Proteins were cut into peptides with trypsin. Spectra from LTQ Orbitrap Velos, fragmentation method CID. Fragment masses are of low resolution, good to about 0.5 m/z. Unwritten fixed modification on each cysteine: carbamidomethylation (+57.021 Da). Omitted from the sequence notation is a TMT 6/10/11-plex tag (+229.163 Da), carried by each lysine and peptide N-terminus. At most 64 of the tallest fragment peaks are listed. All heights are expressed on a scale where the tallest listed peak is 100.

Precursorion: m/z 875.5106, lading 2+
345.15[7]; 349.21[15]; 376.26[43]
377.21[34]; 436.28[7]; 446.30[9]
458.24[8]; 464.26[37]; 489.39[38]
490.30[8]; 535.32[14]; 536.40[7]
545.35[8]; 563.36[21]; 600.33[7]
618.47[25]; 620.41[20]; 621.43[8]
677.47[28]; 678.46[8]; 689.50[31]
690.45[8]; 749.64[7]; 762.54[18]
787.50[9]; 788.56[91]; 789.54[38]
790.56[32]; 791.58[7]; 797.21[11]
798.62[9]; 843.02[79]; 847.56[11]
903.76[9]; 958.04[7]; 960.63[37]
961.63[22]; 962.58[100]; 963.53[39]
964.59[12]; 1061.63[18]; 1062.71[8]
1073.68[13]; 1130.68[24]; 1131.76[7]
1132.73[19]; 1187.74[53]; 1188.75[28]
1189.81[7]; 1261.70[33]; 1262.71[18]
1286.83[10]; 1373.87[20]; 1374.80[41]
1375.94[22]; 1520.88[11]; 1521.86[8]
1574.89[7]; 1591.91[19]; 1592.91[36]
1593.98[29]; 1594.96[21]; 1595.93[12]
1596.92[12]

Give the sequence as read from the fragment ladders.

For precursor m/z 875.5106 and charge 2+: neutral mass 1749.007 Da.

Reading from the C-terminal end, the y series starts at water plus a proton (19.018):
y1 376.26: +357.24 = K(+229.16)
y2 489.39: +113.13 = L/I
y3 618.47: +129.08 = E
y4 689.50: +71.03 = A
y5 788.56: +99.06 = V
y7 960.63: +172.07 = maybe A + T, or D + G; order not shown
y8 1073.68: +113.05 = L/I
y9 1130.68: +57.00 = G
y10 1187.74: +57.06 = G
y11 1286.83: +99.09 = V
y12 1373.87: +87.04 = S
MH+ minus the last y ion: 376.14 = F with the terminal +229.16

b ladder, read from the N-terminal end, beginning with a proton (1.007):
b2 464.26: +463.25 = maybe A + Y, or F + S, or H + P, or M(+15.99) + S, after taking off the terminal +229.16; order not shown
b3 563.36: +99.10 = V
b4 620.41: +57.05 = G
b5 677.47: +57.06 = G
b7 847.56: +170.09 = maybe A + V, or G + L/I; order not shown
b8 962.58: +115.02 = D
b9 1061.63: +99.05 = V
b10 1132.73: +71.10 = A
b11 1261.70: +128.97 = E
b12 1374.80: +113.10 = L/I
Delta mass, final b ion to full peptide (MH+ minus water): 357.20 = K(+229.16)

Joining the ladders at b 847.56 and y 960.63: 57.17 = G

The sequence assigned to this spectrum is FSVGGLGDVAEIK, and its computed mass is 1749.008 Da. The masses do not tell L from I, so that choice is not read from the ladders.

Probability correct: 99%
Annotated peaks: y1 at 376.26, y2 at 489.39, y3 at 618.47, y4 at 689.50, y5 at 788.56, y7 at 960.63, y8 at 1073.68, y9 at 1130.68, y10 at 1187.74, y11 at 1286.83, y12 at 1373.87, b2 at 464.26, b3 at 563.36, b4 at 620.41, b5 at 677.47, b7 at 847.56, b8 at 962.58, b9 at 1061.63, b10 at 1132.73, b11 at 1261.70, b12 at 1374.80, y3-H2O at 600.33, b2-H2O at 446.30, b3-H2O at 545.35, a1 at 349.21, a2 at 436.28, a3 at 535.32, a6 at 762.54, y2+i at 490.30, b4+i at 621.43, b5+i at 678.46, y4+i at 690.45, y5+i at 789.54, y7+i at 961.63, b8+i at 963.53, b9+i at 1062.71, y9+i at 1131.76, y10+i at 1188.75, b11+i at 1262.71, b12+i at 1375.94